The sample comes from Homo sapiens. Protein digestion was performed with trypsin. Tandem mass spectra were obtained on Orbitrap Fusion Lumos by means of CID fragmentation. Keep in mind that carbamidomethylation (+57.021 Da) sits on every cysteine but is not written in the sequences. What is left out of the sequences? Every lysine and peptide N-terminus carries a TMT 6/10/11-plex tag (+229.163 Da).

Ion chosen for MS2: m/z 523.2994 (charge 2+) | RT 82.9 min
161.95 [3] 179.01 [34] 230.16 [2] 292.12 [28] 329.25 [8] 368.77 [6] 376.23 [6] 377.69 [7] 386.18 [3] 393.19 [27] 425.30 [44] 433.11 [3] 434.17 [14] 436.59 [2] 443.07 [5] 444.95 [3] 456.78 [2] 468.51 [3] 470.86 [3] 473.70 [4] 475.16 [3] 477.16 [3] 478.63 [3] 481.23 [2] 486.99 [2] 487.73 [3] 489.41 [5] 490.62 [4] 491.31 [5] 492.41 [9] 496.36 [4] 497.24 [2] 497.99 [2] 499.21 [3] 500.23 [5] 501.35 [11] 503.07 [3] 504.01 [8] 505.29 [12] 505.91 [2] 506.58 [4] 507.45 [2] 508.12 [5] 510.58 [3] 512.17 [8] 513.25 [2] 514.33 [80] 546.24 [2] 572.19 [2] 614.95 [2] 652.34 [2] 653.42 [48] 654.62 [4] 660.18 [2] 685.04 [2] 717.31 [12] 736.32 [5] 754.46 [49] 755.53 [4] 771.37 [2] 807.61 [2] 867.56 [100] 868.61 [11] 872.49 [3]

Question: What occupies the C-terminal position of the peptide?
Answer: C, that is, cysteine.

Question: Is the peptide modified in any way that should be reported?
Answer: None to report.

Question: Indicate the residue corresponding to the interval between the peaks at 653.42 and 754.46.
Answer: They sit 101.04 apart, and that matches threonine (T) (residue mass 101.05).

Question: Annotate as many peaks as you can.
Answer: 292.12 [y2+] | 393.19 [y3+] | 329.25 [b1+] | 653.42 [b5+] | 754.46 [b6+] | 867.56 [b7+]

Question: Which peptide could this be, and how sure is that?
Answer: VGPGLTLC
P(correct): 90%
Lower-ranked matches: none close